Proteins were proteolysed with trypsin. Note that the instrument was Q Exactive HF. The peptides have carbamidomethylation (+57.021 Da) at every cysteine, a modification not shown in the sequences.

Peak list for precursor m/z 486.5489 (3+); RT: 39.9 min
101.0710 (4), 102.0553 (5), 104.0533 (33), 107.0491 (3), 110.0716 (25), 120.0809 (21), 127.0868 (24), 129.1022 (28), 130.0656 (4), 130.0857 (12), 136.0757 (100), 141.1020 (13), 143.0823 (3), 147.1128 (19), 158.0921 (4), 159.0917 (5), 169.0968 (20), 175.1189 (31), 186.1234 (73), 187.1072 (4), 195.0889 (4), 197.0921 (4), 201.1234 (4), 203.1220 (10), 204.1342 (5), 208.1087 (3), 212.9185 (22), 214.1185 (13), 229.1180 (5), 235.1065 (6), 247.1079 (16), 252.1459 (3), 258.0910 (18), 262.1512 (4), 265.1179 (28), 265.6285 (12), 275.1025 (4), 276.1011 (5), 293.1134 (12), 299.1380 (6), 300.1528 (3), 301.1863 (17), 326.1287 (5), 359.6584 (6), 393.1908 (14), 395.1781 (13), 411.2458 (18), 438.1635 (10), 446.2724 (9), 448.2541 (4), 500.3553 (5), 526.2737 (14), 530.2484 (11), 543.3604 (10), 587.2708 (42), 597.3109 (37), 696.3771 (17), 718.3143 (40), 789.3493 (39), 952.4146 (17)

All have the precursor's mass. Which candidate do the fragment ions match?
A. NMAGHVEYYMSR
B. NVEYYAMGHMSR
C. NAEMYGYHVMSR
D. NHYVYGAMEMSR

Best fit: B
b and y ions matched in the spectrum: 3 for A, 12 for B, 3 for C and 3 for D.

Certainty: almost certain, 99%
Peak annotations:
102.0553 immonium E
104.0533 immonium M
110.0716 immonium H
136.0757 immonium Y
158.0921 y1-NH3
175.1189 y1
186.1234 a2
195.0889 internal GH
197.0921 b2-NH3
201.1234 internal VE-CO
214.1185 b2
229.1180 internal VE
235.1065 internal YA
262.1512 y2
265.1179 internal EY-CO
265.6285 y4++
275.1025 internal EY-H2O
293.1134 internal EY
326.1287 internal MGH
359.6584 y6++
393.1908 y3
395.1781 y7++
530.2484 y4
587.2708 y5
718.3143 y6
789.3493 y7
952.4146 y8